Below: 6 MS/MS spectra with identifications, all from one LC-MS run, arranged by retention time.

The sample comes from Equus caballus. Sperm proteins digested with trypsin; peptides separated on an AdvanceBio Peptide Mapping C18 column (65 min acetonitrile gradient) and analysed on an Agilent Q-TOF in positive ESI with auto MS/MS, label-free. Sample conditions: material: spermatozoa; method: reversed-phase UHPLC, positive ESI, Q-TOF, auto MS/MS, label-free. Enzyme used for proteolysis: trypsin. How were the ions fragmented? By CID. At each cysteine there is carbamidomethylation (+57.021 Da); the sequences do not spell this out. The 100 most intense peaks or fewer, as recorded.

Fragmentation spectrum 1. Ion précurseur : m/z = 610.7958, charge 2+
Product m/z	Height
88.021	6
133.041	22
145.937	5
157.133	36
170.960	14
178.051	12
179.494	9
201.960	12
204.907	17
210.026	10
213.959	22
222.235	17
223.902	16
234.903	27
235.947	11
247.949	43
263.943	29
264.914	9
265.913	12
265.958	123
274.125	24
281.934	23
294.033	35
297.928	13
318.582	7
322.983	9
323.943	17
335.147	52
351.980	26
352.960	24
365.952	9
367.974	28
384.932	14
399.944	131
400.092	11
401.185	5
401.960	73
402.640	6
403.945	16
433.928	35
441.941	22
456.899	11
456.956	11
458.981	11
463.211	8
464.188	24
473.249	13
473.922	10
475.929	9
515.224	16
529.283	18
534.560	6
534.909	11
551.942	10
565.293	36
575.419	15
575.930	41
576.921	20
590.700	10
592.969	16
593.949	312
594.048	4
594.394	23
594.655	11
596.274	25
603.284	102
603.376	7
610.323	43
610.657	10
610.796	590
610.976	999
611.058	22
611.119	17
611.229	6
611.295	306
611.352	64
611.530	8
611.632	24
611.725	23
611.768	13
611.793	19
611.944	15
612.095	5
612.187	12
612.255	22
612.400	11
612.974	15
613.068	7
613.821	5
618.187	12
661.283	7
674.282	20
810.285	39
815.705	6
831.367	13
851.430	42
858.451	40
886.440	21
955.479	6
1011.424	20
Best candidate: CIVRVEECR - 90%
Modified residues: only the fixed ones
Matched intensity: 19%
Cleavages seen: 4 of 8
Neutral mass: 1219.577 Da
Labelled peaks:
133.04,a1
274.13,b2
335.15,y2
464.19,y3
515.22,b8-NH3^2
529.28,b4
610.80,p^2
674.28,y5-H2O
831.37,y6-NH3
886.44,b7

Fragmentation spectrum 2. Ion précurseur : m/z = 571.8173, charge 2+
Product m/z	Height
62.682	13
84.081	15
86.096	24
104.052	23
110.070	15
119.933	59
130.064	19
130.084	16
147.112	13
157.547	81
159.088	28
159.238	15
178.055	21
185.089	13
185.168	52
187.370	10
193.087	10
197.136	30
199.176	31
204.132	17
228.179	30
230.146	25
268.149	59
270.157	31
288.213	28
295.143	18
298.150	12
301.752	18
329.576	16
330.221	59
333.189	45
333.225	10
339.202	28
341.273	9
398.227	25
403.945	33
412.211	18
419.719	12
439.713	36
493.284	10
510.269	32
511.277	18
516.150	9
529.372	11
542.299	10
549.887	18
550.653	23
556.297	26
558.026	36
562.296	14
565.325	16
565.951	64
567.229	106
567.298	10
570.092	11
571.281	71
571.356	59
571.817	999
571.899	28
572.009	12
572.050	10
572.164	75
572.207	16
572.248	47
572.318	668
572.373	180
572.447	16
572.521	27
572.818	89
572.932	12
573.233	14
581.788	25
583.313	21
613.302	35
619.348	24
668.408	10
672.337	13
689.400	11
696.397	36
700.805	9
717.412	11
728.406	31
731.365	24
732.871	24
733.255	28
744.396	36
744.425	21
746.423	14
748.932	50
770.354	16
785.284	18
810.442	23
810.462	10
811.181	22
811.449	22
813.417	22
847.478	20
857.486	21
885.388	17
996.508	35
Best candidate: RLEPSLNWK - 90%
Modified residues: none
Matched intensity: 30%
Cleavages seen: 5 of 8
Neutral mass: 1141.620 Da
Labelled peaks:
84.08,immonium K-NH3
86.10,immonium L/I
130.08,y1-NH3
147.11,y1
159.09,immonium W
333.19,y2
542.30,y4-H2O
571.82,p^2
583.31,b5
696.40,b6
744.40,y6
810.44,b7
811.45,b7+i
996.51,b8

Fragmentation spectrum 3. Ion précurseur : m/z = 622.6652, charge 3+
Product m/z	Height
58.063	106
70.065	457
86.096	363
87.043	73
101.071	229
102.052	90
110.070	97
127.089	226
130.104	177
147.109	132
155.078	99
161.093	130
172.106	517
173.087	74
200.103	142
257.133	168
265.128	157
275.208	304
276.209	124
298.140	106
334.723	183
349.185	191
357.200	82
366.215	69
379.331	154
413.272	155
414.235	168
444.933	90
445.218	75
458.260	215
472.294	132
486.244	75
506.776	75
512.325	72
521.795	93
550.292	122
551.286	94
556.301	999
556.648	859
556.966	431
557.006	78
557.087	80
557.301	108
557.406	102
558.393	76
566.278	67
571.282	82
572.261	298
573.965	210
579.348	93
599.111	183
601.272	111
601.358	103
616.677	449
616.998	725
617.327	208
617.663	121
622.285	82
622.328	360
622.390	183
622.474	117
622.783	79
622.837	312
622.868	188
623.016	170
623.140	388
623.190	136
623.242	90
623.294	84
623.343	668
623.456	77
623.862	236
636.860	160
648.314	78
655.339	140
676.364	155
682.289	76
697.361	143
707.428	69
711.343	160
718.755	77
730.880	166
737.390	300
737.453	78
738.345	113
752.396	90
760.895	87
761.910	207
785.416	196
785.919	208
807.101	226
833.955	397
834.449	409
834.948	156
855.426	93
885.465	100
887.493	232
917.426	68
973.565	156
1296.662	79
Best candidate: QAPPAEFIPAHVAFDKK - 85%; else another sequence or form - 15%
Modified residues: none
Matched intensity: 36%
Cleavages seen: 6 of 16
Neutral mass: 1864.974 Da
Labelled peaks:
70.07,immonium P
86.10,immonium L/I
101.07,a1
110.07,immonium H
172.11,a2
200.10,b2
275.21,y2
276.21,y2+i
298.14,int. PAE
458.26,y8^2
506.78,y9^2
556.30,y15^3
571.28,b11-H2O^2
616.68,p-H2O^3
617.00,p-NH3^3
617.33,p-NH3^3+i
617.66,p-NH3^3+2i
636.86,y11^2
785.42,y14^2
785.92,y14^2+i
833.96,y15^2
834.45,y15^2+i
834.95,y15^2+2i

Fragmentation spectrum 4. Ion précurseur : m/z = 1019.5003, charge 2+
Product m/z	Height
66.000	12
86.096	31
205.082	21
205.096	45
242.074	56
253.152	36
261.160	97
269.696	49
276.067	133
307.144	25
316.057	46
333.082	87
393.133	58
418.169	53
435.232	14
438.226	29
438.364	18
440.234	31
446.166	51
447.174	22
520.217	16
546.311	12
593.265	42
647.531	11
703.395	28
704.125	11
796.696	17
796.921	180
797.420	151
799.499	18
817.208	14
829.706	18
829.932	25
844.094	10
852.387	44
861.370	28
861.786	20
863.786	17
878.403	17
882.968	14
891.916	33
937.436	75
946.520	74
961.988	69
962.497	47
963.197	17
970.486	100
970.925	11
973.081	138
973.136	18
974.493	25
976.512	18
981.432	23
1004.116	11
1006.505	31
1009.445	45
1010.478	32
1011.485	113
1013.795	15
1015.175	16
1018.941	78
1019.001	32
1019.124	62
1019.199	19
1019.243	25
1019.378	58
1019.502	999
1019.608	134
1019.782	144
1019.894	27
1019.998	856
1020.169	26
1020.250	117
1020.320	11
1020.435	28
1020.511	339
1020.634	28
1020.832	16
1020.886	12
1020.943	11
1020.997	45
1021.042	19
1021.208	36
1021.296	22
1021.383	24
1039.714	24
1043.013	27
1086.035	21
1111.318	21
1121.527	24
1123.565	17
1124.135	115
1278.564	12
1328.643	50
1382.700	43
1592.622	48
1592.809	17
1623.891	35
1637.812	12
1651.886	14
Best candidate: DCGIPLSHLQVDGGLTNNK - 90%
Modified residues: only the fixed ones
Matched intensity: 33%
Cleavages seen: 7 of 18
Neutral mass: 2036.986 Da
Labelled peaks:
86.10,immonium L/I
261.16,y2
276.07,b2
333.08,b3
435.23,int. PLSH
446.17,b4
796.92,y15^2
797.42,y15^2+i
937.44,b18-H2O^2
961.99,y18^2
962.50,y18^2+i
1010.48,p-H2O^2
1019.50,p^2
1121.53,b10
1382.70,y13
1592.81,y15

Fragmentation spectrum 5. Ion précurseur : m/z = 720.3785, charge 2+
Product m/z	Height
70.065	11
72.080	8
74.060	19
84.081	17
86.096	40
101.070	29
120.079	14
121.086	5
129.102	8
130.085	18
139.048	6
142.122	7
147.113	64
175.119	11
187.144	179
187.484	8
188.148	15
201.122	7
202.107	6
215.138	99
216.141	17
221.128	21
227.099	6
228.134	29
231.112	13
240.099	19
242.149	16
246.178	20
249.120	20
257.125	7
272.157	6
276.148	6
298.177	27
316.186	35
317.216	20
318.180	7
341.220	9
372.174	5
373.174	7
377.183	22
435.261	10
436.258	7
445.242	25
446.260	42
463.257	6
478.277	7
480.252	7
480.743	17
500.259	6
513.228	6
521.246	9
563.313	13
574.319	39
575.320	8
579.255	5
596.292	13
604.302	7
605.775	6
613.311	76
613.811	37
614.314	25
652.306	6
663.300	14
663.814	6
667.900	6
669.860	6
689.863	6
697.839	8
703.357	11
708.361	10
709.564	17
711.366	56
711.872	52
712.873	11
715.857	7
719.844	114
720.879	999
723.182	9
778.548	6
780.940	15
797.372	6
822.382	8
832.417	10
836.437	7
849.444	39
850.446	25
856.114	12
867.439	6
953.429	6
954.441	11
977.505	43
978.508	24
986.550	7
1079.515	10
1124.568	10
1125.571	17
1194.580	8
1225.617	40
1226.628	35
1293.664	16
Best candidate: TITFQQFQEAVK - 99%
Modified residues: none
Matched intensity: 44%
Cleavages seen: 10 of 11
Neutral mass: 1438.742 Da
Labelled peaks:
72.08,immonium V
74.06,a1
84.08,immonium K-NH3
86.10,immonium L/I
101.07,immonium Q
120.08,immonium F
129.10,y1-H2O
130.09,y1-NH3
147.11,y1
187.14,a2
188.15,a2+i
215.14,b2
216.14,b2+i
246.18,y2
257.13,int. QQ
298.18,b3-H2O
316.19,b3
317.22,y3
377.18,int. TFQ
435.26,a4
445.24,b4-H2O
446.26,y4
463.26,b4
480.25,y8-H2O^2
480.74,y8-NH3^2
574.32,y5
575.32,y5+i
604.30,y10-H2O^2
613.31,y10^2
613.81,y10^2+i
614.31,y10^2+2i
669.86,y11^2
711.37,p-H2O^2
711.87,p-H2O^2+i
832.42,y7-NH3
849.44,y7
850.45,y7+i
977.51,y8
978.51,y8+i
1124.57,y9
1194.58,b10
1225.62,y10
1226.63,y10+i

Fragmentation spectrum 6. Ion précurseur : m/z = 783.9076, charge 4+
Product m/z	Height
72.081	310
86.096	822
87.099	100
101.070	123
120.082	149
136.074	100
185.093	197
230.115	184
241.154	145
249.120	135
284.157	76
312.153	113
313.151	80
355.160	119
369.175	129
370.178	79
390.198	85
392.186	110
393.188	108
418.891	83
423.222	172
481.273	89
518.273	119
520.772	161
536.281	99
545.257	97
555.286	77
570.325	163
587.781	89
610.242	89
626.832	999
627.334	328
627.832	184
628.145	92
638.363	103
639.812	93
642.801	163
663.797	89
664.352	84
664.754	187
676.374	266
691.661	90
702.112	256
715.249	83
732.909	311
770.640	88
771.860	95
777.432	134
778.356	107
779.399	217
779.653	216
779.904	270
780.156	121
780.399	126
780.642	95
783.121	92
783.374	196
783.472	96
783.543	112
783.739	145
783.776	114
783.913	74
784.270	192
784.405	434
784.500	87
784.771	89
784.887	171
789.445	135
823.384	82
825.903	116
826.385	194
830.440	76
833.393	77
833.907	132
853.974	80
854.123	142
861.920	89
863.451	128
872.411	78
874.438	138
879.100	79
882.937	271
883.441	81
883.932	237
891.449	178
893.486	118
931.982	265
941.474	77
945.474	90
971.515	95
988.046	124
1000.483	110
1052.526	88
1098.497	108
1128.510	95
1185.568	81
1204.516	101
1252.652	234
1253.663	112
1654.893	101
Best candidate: QTVGLGQAGDHQSFEILVPPLDGQSSKPAR - 90%
Modified residues: none
Matched intensity: 49%
Cleavages seen: 8 of 29
Neutral mass: 3131.601 Da
Labelled peaks:
72.08,immonium V
86.10,immonium L/I
87.10,immonium L/I+i
101.07,a1
120.08,immonium F
230.12,b2
312.15,b3-NH3
369.18,b4-NH3
390.20,int. FEI
423.22,int. PPLD
481.27,b5-H2O
520.77,y10-H2O^2
587.78,b12-H2O^2
626.83,y12^2
627.33,y12^2+i
627.83,y12^2+2i
676.37,y13^2
732.91,y14^2
778.36,b15^2
779.40,p-H2O^4
779.65,p-NH3^4
779.90,p-NH3^4+i
780.16,p-NH3^4+2i
789.45,y15^2
825.90,b16-H2O^2
826.39,b16-NH3^2
830.44,y8
853.97,y16^2
882.94,b17-NH3^2
883.44,b17-NH3^2+i
891.45,b17^2
931.98,b18-H2O^2
945.47,y9
1252.65,y12
1253.66,y12+i